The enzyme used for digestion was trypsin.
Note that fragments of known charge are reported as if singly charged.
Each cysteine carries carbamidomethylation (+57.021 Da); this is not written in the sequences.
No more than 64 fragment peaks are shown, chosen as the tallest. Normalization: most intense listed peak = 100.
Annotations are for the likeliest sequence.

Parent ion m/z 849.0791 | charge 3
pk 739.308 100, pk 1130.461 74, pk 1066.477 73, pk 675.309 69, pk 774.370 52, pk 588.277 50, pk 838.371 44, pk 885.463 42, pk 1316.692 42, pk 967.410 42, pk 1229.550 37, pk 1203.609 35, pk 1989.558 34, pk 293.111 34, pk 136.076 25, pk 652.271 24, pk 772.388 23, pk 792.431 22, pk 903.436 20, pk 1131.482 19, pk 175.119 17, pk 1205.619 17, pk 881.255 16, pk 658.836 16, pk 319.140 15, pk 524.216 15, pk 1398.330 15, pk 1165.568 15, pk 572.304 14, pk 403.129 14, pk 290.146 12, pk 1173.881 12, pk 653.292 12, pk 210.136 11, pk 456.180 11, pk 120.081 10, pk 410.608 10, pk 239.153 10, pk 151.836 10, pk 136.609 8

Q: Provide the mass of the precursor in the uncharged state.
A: 2544.215 Da; that is (m/z − 1.00728) times 3.

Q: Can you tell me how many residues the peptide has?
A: Its length is 24 residues.

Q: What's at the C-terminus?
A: Arginine, symbol R.

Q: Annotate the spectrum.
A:
175.119	y_1 +R
290.146	y_2 +D
524.216	y_4 +SM[Oxidation]
652.271	y_6 +GA
739.308	y_7 +S
838.371	y_8 +V
967.410	y_9 +E
1130.461	y_10 +Y
1229.550	y_11 +V
772.388	b_8
885.463	b_9 +I
1203.609	b_12 +FGN
1316.692	b_13 +I
588.277	y_6-64
675.309	y_7-64
1066.477	y_10-64
293.111	internal-YE
319.140	internal-FGN
120.081	immonium F
136.076	immonium Y

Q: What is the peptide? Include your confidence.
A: VASTENGIIFGNIVYEVSGASM[Oxidation]DR
Confidence: 99%
Close rivals: nothing close

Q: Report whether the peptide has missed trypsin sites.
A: No.

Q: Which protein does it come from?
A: Coatomer subunit beta (LOC118263235, A0A9R0CVX8, Spodoptera frugiperda), residues 777 to 800 (other genes whose proteins hold it: 3).

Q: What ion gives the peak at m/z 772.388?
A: m/z 772.388 is labelled b_8, which refers to the first 8 residues (VASTENGI), charge 1+.

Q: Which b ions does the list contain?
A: b8, b9, b12 and b13.